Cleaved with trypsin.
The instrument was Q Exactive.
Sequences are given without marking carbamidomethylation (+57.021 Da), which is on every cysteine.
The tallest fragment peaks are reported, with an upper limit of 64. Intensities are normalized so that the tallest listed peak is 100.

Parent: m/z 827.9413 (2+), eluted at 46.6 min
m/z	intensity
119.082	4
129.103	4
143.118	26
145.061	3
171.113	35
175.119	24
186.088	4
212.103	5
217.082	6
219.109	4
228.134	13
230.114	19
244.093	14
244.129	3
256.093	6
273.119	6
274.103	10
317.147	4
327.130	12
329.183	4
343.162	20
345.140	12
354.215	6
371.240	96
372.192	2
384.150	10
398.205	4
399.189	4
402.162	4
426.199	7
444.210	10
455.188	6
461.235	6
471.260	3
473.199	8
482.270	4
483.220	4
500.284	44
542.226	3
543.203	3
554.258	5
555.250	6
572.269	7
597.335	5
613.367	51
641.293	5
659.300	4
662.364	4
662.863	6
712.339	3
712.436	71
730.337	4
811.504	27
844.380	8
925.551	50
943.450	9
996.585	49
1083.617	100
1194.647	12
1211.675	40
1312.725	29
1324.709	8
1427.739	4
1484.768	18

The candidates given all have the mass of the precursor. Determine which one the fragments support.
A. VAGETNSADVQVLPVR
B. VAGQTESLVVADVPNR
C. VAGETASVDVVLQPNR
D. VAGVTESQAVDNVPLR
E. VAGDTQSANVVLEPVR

E. Count the b and y ions that match: 12 for A, 5 for B, 5 for C, 5 for D and 22 for E.

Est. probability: 99%
Peak labels:
143.118 → a2
171.113 → b2
175.119 → y1
186.088 → AN internal
212.103 → TQ-18 internal
217.082 → DT internal
228.134 → b3
230.114 → TQ internal
244.093 → AGD internal
256.093 → GDT-18 internal
273.119 → SAN internal
274.103 → GDT internal
317.147 → TQS internal
327.130 → DTQ-18 internal
343.162 → b4
345.140 → DTQ internal
354.215 → y3-17
371.240 → y3
402.162 → GDTQ internal
426.199 → b5-18
444.210 → b5
482.270 → y4-18
500.284 → y4
554.258 → b6-18
572.269 → b6
597.335 → y11-18(2+)
613.367 → y5
641.293 → b7-18
659.300 → b7
712.436 → y6
730.337 → b8
811.504 → y7
844.380 → b9
925.551 → y8
943.450 → b10
996.585 → y9
1083.617 → y10
1194.647 → y11-17
1211.675 → y11
1312.725 → y12
1427.739 → y13
1484.768 → y14